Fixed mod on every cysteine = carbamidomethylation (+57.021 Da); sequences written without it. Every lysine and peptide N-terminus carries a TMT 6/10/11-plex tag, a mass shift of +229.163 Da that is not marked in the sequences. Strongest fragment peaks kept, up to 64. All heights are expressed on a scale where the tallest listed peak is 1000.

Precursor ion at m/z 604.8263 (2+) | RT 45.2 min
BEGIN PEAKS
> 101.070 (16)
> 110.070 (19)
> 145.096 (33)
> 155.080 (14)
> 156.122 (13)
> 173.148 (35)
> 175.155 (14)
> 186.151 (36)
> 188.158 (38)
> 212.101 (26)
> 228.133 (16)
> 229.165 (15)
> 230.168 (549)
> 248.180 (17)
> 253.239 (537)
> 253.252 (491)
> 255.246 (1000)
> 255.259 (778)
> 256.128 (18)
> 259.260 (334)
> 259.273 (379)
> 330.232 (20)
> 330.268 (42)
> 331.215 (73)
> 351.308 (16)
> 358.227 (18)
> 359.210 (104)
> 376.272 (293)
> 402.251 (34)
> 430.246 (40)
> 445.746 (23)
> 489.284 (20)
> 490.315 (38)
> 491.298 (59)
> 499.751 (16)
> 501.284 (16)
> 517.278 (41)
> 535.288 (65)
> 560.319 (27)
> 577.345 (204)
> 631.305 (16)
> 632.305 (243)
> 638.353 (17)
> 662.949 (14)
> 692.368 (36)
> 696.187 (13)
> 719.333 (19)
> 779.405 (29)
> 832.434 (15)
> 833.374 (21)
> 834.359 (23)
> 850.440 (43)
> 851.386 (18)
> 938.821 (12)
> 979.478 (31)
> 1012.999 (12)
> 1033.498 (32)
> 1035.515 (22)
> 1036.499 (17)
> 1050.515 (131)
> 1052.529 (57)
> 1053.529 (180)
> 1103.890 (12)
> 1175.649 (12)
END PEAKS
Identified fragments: 376.272 -> y1+ +K, 490.315 -> y2+ +N, 577.345 -> y3+ +S, 692.368 -> y4+ +N(deam), 779.405 -> y5+ +S, 850.440 -> y6+ +A, 359.210 -> b1+ +E, 430.246 -> b2+ +A, 517.278 -> b3+ +S, 632.305 -> b4+ +N(deam), 719.333 -> b5+ +S, 833.374 -> b6+ +N, 560.319 -> y3-NH3+, 832.434 -> y6-H2O+, 331.215 -> a1+, 402.251 -> a2+, 489.284 -> a3+, 230.168 -> whole tag
Potential peptides: {"EASN(deam)SNK": 0.99}
Modifications: deamidation on N4
Formula: C44[13C]8H87N11[15N]2O19
Matched intensity: 28%
Bonds covered: 6 of 6
Source protein: Delta-1-pyrroline-5-carboxylate synthase (MGAL_10B091555, A0A8B6DT57)
Position in protein: 510-516
Measured neutral mass: 1207.638 Da
Residues the ladder does not order: none

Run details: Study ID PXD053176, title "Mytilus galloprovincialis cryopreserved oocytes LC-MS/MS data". The sample was sourced from Mytilus galloprovincialis. Conditions of this sample: material: oocytes; multiplexed conditions: seawater control, DMSO 1.5 M, ethylene glycol 1.5 M, each cryoprotectant with flash freezing or monitored slow freezing; fraction: 1. The enzyme used for digestion was trypsin. These spectra were measured on LTQ Orbitrap Elite.